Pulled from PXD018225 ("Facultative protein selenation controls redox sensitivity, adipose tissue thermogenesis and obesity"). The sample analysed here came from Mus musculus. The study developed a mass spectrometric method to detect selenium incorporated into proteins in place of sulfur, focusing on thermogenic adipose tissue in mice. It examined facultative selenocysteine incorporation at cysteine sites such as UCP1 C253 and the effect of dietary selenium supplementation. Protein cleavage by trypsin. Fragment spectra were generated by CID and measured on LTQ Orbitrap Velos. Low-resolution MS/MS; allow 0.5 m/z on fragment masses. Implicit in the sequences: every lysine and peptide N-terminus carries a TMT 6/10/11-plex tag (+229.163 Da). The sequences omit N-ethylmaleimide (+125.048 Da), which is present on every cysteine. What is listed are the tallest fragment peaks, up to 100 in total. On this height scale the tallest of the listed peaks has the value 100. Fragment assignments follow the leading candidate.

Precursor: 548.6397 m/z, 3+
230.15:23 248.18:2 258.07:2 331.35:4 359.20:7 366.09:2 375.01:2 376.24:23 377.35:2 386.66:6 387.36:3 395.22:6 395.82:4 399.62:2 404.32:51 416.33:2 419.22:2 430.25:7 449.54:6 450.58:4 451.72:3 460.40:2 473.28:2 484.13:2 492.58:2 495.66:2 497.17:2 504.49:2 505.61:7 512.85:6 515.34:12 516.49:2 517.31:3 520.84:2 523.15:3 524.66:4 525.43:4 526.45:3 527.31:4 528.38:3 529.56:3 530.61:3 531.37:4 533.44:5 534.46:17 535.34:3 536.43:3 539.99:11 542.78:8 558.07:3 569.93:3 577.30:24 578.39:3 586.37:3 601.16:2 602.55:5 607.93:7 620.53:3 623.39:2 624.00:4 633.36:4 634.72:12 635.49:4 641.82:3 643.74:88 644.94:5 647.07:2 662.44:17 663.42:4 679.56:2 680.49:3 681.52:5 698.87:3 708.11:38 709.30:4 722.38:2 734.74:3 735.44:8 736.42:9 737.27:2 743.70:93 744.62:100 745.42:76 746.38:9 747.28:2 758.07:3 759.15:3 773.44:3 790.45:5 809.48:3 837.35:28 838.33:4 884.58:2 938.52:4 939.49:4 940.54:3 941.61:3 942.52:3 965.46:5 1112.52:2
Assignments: y1+ +K = 376.24 | y4++ +QFR = 404.32 | y6++ +ME = 534.46 | y8++ +AF = 643.74 | b2+ +EA = 430.25 | b3+ +F = 577.30 | b5+ +ME = 837.35 | b6+ +Q = 965.46 | b7+ +F = 1112.52 | y2-NH3+ = 515.34 | y3-NH3+ = 662.44 | y1+ isotope = 377.35 | y2-NH3+ isotope = 516.49 | b3+ isotope = 578.39 | y3-NH3+ isotope = 663.42 | b5+ isotope = 838.33
Ranked matches:
#1 EAFMEQFRK - 0.99
PTMs: only the fixed ones
Monoisotopic mass: 1642.8907 Da
Matched intensity: 31%
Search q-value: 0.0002
From protein: Tubulin gamma-1 chain (Tubg1, P83887)
Residues: 402-410
Species: Mus musculus
Neutral mass: 1642.897 Da